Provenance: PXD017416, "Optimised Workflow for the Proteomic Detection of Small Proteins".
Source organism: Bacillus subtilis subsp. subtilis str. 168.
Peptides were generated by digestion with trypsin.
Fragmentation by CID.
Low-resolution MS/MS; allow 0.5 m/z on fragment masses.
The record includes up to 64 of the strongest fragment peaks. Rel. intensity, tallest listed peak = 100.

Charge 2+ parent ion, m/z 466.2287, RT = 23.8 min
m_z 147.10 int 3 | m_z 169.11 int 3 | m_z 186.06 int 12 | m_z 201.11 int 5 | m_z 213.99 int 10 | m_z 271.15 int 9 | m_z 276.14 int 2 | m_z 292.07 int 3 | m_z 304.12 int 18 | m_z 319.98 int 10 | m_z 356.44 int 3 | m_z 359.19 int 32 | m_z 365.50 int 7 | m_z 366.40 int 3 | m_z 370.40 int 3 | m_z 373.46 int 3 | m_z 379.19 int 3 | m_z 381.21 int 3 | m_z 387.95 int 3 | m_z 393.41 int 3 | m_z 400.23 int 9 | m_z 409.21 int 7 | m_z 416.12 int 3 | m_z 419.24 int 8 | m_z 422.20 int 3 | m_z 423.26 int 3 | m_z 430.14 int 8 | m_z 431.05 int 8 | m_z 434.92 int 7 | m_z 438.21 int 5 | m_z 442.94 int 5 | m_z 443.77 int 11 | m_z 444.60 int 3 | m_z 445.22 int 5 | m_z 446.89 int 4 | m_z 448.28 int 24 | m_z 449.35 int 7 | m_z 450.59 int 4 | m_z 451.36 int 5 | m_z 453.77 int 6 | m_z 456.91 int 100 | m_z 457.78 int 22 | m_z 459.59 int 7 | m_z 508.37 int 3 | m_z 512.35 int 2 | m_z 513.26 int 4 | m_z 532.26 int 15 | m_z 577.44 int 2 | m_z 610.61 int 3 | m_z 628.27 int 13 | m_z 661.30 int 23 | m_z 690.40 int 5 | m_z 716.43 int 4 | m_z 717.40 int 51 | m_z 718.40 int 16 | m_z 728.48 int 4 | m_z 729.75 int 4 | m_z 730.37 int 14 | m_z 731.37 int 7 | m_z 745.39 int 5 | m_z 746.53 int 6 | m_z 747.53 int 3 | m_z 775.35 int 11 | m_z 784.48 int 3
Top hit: (+57.02)-VNELDER
Est. probability: 90%
Mods: carbamidomethylation on the N-terminus
Formula: C37H62N12O16
Bonds covered: 5 of 6
Source protein: Septum site-determining protein DivIVA (divIVA, P71021)
Position in protein: 50-56
Species: Bacillus subtilis
Order not fixed by the main ion series: E6-R7
Annotated peaks:
b2	271.15
y2	304.12
b3	400.23
y3	419.24
precursor-H2O++	456.91
b4	513.26
y4	532.26
b5	628.27
y5	661.30
y6	775.35